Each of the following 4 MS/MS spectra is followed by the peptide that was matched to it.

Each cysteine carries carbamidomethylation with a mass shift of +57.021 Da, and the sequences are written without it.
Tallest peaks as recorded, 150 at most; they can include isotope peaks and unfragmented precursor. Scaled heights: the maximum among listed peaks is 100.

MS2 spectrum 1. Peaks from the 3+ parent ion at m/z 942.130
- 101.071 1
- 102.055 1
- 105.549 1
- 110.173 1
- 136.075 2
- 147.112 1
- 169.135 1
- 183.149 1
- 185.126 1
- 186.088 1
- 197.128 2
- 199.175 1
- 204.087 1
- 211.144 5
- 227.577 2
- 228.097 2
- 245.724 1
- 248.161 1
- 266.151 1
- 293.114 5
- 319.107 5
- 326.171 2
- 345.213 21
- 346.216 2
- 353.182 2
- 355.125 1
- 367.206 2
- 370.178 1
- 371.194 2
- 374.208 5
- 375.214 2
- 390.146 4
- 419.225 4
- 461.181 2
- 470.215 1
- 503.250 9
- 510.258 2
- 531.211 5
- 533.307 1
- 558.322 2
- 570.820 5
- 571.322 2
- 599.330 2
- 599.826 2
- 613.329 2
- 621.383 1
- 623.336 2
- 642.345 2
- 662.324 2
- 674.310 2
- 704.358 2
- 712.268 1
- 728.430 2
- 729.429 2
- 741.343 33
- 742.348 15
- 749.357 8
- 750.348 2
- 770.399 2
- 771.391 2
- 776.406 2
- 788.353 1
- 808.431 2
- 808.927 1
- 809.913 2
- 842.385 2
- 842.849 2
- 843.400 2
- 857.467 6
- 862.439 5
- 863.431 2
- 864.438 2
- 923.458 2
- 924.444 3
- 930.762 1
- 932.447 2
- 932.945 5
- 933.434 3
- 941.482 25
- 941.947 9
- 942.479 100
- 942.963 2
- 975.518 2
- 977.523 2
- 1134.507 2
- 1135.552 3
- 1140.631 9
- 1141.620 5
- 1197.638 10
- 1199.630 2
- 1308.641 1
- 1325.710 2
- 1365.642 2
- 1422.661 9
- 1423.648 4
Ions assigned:
147.112: y1 +K
248.161: y2 +T
345.213: y3 +P
558.322: y5 +NV
728.430: y7 +GL
857.467: y8 +E
1140.631: y11 +PSV
570.820: y11^2
1197.638: y12 +G
599.330: y12^2
1325.710: y13 +Q
197.128: b2 +PV
326.171: b3 +E
770.399: b7
510.258: b5-H2O
623.336: b6-H2O
169.135: a2
101.071: immonium Q
102.055: immonium E
346.216: y3 M+1
571.322: y11^2 M+1
729.429: y7 M+1
Top candidate: PVETTLENNEGGQEQGPSVEGLNVPTK via the M+1 peak
Assignment confidence: 90%
Modified residues: none; Elemental formula: C118H191N33O47; Share of listed intensity explained: 19%; Residues the ladder does not order: P1-V2, T4-E7, N8-E14, P17-V19, G21-L22, N23-V24

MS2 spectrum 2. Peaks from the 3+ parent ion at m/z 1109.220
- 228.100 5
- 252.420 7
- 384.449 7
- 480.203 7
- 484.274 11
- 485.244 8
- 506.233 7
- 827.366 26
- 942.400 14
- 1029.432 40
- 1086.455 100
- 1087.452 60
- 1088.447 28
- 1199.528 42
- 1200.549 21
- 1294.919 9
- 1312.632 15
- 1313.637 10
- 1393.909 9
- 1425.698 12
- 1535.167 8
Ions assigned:
827.366: y6
942.400: y7 +D
1029.432: y8 +S
1086.455: y9 +G
1199.528: y10 +L
1312.632: y11 +L
1425.698: y12 +I
484.274: b4
1087.452: y9 M+1
1088.447: y9 M+2
1313.637: y11 M+1
Top candidate: ILQELGLNQEQFVDLCILLGSDYCESIR
Assignment confidence: 90%
Modified residues: only the fixed ones; Elemental formula: C145H233N37O48S2; Share of listed intensity explained: 80%; Residues the ladder does not order: I1-E4, L5-C16, Y23-R28

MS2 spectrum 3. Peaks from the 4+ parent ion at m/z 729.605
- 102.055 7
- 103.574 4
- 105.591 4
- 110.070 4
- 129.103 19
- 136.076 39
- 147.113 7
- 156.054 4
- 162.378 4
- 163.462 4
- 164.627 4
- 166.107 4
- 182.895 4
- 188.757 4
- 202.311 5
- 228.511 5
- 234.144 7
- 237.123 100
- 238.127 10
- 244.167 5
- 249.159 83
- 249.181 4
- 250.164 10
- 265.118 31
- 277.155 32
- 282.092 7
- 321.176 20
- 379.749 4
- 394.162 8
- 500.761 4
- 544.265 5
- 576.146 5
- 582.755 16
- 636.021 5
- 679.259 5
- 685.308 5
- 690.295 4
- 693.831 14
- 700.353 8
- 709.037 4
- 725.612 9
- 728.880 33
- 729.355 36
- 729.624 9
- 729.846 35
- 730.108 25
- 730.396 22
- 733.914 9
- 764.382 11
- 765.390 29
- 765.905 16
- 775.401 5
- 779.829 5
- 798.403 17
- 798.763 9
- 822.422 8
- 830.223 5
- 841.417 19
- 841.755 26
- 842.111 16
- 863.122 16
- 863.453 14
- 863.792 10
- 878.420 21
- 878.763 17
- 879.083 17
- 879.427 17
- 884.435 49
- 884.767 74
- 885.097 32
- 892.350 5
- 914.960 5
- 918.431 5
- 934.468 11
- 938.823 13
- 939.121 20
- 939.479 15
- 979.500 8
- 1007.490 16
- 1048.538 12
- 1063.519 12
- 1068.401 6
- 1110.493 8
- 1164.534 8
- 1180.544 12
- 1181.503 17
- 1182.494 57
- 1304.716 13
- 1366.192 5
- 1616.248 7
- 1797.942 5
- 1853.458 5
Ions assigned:
765.390: y13^2
822.422: y14^2 +N
914.960: y16^2 +AN
798.403: y21^3
841.417: y22^3 +E
884.435: y23^3 +E
265.118: b2 +TY
394.162: b3 +E
544.265: b9^2
693.831: b12^2 +ANN
685.308: b12-NH3^2
237.123: a2
102.055: immonium E
110.070: immonium H
136.076: immonium Y
238.127: a2 M+1
841.755: y22^3 M+1
884.767: y23^3 M+1
885.097: y23^3 M+2
Top candidate: TYEEGLKHEANNPQLKEGLQNM[Oxidation]EAR
Assignment confidence: 90%
Modified residues: oxidation on M22; Elemental formula: C122H195N37O44S; Share of listed intensity explained: 35%; Residues the ladder does not order: T1-Y2, G5-E9, A10-N11, P13-R25

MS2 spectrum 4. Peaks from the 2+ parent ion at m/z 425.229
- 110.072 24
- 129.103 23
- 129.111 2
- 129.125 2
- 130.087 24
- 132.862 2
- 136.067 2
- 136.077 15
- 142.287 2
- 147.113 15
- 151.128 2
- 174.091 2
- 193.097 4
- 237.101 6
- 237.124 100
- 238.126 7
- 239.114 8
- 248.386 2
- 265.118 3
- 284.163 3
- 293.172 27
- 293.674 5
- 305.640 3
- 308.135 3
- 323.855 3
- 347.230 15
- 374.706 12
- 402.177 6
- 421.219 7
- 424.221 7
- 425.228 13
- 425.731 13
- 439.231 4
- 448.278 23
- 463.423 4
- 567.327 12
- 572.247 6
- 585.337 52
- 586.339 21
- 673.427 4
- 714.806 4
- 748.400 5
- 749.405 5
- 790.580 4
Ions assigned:
147.113: y1 +K
347.230: y3 +SL
448.278: y4 +T
585.337: y5 +H
293.172: y5^2
748.400: y6 +Y
374.706: y6^2
265.118: b2 +TY
402.177: b3 +H
129.103: y1-H2O
130.087: y1-NH3
567.327: y5-H2O
284.163: y5-H2O^2
572.247: b5-H2O
237.124: a2
425.228: precursor^2
239.114: internal HT
439.231: internal HTSL
110.072: immonium H
136.077: immonium Y
238.126: a2 M+1
293.674: y5^2 M+1
425.731: precursor^2 M+1
586.339: y5 M+1
Top candidate: TYHTSLK
Assignment confidence: 98%
Modified residues: none; Elemental formula: C38H60N10O12; Share of listed intensity explained: 86%; Residues the ladder does not order: S5-L6

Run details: Species: Homo sapiens. Enzyme used for proteolysis: trypsin. Ion dissociation was performed by HCD.